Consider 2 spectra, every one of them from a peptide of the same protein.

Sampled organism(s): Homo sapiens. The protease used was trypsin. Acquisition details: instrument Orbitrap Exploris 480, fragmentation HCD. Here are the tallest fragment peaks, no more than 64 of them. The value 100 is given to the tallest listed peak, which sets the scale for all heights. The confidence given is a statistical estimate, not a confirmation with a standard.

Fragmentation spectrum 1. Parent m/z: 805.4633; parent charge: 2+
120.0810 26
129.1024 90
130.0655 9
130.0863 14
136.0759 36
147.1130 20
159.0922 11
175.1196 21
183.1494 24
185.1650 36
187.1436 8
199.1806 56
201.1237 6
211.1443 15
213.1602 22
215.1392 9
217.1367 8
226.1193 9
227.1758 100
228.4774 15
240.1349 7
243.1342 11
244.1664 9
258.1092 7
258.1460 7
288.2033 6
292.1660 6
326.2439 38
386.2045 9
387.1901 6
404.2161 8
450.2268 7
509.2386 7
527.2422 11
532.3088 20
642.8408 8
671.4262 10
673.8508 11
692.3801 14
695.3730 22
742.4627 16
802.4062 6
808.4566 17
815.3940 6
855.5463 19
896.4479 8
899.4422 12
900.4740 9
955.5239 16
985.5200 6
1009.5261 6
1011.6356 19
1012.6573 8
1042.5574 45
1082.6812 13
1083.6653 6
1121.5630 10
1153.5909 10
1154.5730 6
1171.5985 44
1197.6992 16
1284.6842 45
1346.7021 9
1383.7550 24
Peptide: LLVLESFLYKQEK
Estimated probability: 0.99
Close rivals: -
Ions assigned: 227.1758: b2 | 129.1024: y1-H2O | 199.1806: a2 | 1284.6842: y10 | 1042.5574: y8 | 1171.5985: y9 | 326.2439: b3 | 136.0759: immonium Y | 185.1650: LV-CO internal | 120.0810: immonium F | 1383.7550: y11 | 213.1602: LV internal | 695.3730: y5 | 147.1130: y1 | 532.3088: y4 | 808.4566: y6 | 955.5239: y7 | 130.0863: y1-NH3 | 692.3801: y11++ | 243.1342: LE internal | 1153.5909: y9-H2O | 215.1392: LE-CO internal | 386.2045: y3-H2O | 404.2161: y3 | 642.8408: y10++ | 258.1460: y2-H2O | 258.1092: QE internal | 387.1901: y3-NH3 | 292.1660: YK internal | 1154.5730: y9-NH3

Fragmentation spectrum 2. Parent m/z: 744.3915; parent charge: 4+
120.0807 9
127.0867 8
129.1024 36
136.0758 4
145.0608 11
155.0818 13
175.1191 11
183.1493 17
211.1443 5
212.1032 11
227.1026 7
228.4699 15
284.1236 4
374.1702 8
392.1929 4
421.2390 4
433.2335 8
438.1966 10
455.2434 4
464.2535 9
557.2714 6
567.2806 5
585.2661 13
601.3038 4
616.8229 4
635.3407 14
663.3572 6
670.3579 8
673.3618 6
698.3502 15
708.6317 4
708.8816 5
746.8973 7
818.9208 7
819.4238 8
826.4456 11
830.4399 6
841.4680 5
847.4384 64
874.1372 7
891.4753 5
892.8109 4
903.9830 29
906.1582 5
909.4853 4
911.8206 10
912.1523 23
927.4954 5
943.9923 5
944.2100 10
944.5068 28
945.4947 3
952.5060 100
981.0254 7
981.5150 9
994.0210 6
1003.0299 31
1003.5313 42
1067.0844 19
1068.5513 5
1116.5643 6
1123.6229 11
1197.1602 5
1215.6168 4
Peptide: GSPGGPEFLKTPLGGSFLVYESFLYRR
Estimated probability: 0.99
Close rivals: -
Ions assigned: 952.5060: y16++ | 847.4384: y14++ | 1003.5313: b20++ 13C | 1003.0299: b20++ | 903.9830: y15++ | 912.1523: y24+++ 13C | 1067.0844: y18++ | 183.1493: PL-CO internal | 635.3407: y16+++ | 155.0818: PG internal | 585.2661: PGGPEF internal | 212.1032: PGG internal | 175.1191: y1 | 145.0608: b2 | 1123.6229: y19++ | 911.8206: y24+++ | 438.1966: PGGPE internal | 120.0807: immonium F | 374.1702: PEF internal | 127.0867: PG-CO internal | 819.4238: y13++ 13C | 818.9208: y13++ | 227.1026: PE internal | 746.8973: y11++ | 994.0210: b20-H2O++ | 1116.5643: y8-NH3 | 673.3618: y10++ | 943.9923: y16-NH3++ | 841.4680: y6 | 211.1443: PL internal | 567.2806: y8++ | 1197.1602: y20++ | 136.0758: immonium Y | 284.1236: GPE internal | 421.2390: y6++ | 892.8109: y23+++ | 616.8229: y9++ | 1215.6168: y9-NH3

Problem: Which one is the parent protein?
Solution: FLYWCH-type zinc finger-containing protein 1 (FLYWCH1, Q4VC44).

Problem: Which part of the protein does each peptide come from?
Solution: LLVLESFLYKQEK (125-137), GSPGGPEFLKTPLGGSFLVYESFLYRR (502-528).

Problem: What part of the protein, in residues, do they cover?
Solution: Out of 716 residues, 40; that is 6%.